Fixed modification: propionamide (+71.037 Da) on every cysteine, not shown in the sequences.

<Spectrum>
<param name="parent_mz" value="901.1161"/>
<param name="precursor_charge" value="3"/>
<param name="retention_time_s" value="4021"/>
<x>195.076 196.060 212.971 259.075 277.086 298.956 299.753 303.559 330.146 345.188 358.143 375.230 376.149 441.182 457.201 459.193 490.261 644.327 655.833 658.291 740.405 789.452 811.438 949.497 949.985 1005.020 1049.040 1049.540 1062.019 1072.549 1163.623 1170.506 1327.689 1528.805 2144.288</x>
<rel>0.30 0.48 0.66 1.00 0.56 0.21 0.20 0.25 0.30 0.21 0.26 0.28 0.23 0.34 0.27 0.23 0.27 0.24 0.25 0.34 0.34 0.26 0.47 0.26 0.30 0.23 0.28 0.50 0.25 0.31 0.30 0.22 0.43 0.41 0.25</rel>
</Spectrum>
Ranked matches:
- EM(+15.99)VTQAQQEITVQQLM(+15.99)AHLDSIR (90%)
PTMs: oxidation on M2 and oxidation on M16 | Formula: C112H189N33O40S2 | Theoretical neutral mass: 2700.3211 Da | Mass error: +2.0 ppm | Matched intensity: 53% | Cleavages seen: 9 of 22 | Taxon: Bos taurus | Measured neutral mass: 2700.326 Da | Residues whose order the peaks leave open: E1-M2, T4-Q5, A6-Q7, Q8-V12, Q13-M16, H18-L19, S21-R23
Identified fragments: 375.230 y3, 490.261 y4, 740.405 y6, 811.438 y7, 1327.689 y11, 949.497 y16^2+, 1049.040 y18^2+, 277.086 b2, 376.149 b3, 655.833 y11-NH3^2+, 1005.020 y17-NH3^2+, 259.075 b2-H2O, 358.143 b3-H2O, 459.193 b4-H2O, 658.291 b6-H2O, 457.201 internal AQQE, 1049.540 y18^2+ 13C

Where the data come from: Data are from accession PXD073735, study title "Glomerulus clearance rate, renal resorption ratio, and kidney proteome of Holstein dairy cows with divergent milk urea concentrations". The analysed material came from Bos taurus. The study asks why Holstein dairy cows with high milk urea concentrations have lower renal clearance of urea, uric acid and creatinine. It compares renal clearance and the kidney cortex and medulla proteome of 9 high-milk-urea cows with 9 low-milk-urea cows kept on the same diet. Recorded for this sample: strain: German Holstein; material: kidney cortex and medulla; medium: total mixed ration, 15% crude protein. Protease: trypsin. Instrument used: Q Exactive HF.